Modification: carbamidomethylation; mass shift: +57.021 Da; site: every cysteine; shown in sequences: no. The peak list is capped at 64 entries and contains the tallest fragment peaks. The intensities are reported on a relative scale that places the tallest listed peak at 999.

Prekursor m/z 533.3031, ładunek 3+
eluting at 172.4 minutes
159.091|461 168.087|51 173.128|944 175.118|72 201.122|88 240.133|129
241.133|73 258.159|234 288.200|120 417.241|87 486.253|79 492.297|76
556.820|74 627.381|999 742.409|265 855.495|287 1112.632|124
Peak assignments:
y1 +R 175.12
y2 +L 288.20
y3 +E 417.24
y5 +PI 627.38
y6 +D 742.41
y7 +I 855.50
y8++ +K 492.30
y9 +E 1112.63
y9++ 556.82
b2 +SL 201.12
a2 173.13
int(EKID) 486.25
imm W 159.09
Call: SLWVEKIDPIELR
Reliability: confident, 99%
Also possible: -
PTMs: none
Formula: C74H120N18O21
Monoisotopic mass: 1596.8875 Da
Precursor mass error: -0.0 ppm
Cleavages seen: 9 of 12
Measured neutral mass: 1596.887 Da
Order not fixed by the main ion series: S1-L2, W3-V4, P9-I10

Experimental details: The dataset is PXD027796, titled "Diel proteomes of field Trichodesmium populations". Field populations of the nitrogen-fixing cyanobacterium Trichodesmium were sampled over a diel cycle in the subtropical Atlantic to follow day-night oscillations of the proteome. Colonies were collected in biological triplicate at several time points, and the study asks how photosynthesis and nitrogen fixation can occur together during the day. The sample: organism: Trichodesmium; material: colonies of mixed morphology; setting: open ocean surface, subtropical Atlantic; extract: SDS protein extract, tryptic digest. Proteins were cut into peptides with trypsin. Run on Q Exactive HF.